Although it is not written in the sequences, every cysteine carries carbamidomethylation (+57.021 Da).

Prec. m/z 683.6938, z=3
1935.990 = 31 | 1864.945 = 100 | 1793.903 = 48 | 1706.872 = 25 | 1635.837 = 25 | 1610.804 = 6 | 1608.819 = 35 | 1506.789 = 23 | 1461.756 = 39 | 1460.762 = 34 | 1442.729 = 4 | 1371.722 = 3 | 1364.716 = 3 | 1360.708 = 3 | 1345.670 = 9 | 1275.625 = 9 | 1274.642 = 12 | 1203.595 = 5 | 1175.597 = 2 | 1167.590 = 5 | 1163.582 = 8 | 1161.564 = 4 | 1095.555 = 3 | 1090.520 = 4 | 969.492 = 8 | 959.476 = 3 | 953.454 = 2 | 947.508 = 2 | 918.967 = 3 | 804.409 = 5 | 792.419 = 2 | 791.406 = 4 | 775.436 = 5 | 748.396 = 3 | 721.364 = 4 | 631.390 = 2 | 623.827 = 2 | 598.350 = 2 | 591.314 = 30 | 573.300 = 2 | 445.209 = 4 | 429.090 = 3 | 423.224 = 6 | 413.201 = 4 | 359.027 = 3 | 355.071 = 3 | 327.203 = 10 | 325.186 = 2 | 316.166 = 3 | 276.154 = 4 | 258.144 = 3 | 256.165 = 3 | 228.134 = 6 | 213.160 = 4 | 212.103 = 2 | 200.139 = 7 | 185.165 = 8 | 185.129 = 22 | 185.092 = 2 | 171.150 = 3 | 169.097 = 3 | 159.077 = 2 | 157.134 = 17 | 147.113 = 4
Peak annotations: y1 +K = 147.113 | y2 +E = 276.154 | y3 +F = 423.224 | y5 +PA = 591.314 | y7 +AL = 775.436 | y11²⁺ = 623.827 | y13 +FI = 1506.789 | y14 +E = 1635.837 | y15 +A = 1706.872 | y16 +S = 1793.903 | y17 +A = 1864.945 | y18 +A = 1935.990 | b2 +LA = 185.129 | b3 +A = 256.165 | b12 = 1274.642 | b13 +A = 1345.670 | y2-H2O = 258.144 | y5-H2O = 573.300 | b4-H2O = 325.186 | b14-NH3²⁺ = 721.364 | b16-H2O = 1608.819 | a2 = 157.134 | AS internal = 159.077 | PA internal = 169.097 | PAF internal = 316.166 | PAFE internal = 445.209
Candidates, best first:
* LAASAEFIERADALPAFEK	99%
Modifications: none; Chemical formula: C93H145N23O29; Calculated mass: 2048.0579 Da; Error: +0.8 ppm; Intensity explained: 65%; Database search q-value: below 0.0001; Neutral mass: 2048.060 Da; Residues the ladder does not order: F7-I8, E9-D12, P15-A16
Looks chimeric with: VLNIFPSIDTGVCAASVRK, charge 3, m/z 683.04; its peaks: b2 = 213.160 | b3 = 327.203 | y6 = 631.390 | y9 = 947.508 | y11 = 1163.582 | y14 = 1460.762

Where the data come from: Taxon: Salmonella enterica subsp. enterica serovar Typhimurium str. 14028S. Recorded for this sample: strain: 14028s (NCTC 12023); genotype: wild type; material: whole cell lysate; treatment: growth temperature 20 °C; medium: LB medium. Peptides were produced with trypsin as the protease. Analysis was carried out on Q Exactive.